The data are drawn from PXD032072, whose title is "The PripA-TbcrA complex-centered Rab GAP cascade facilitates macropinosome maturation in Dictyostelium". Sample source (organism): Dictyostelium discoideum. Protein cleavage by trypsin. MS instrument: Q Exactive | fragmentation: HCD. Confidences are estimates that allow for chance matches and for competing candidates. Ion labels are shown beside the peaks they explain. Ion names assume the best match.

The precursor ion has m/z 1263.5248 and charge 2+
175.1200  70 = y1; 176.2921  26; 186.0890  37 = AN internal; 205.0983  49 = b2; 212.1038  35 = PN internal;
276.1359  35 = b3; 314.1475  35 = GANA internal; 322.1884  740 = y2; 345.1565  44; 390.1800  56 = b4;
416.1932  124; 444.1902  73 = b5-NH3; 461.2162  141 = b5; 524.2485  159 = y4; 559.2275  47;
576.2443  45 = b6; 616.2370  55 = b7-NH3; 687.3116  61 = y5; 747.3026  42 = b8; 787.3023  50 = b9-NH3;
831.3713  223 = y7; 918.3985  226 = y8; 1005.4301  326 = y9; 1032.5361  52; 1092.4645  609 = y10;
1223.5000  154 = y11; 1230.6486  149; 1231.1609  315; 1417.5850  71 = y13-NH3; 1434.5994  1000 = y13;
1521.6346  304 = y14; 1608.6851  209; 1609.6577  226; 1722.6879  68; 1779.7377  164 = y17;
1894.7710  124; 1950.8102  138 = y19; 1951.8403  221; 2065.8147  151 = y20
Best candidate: FGANAN(deam)GNGNSSPNMSSSGSYSDFR, 0.90
PTMs: deamidation on N6
Chemical formula: C102H148N32O42S
Calculated mass: 2525.0150 Da
Precursor error: +7.9 ppm
Backbone bonds with an ion: 17 of 24
Order not fixed by the main ion series: F1-G2, G7-N8, G9-S11, P13-N14, G19-S20, S22-D23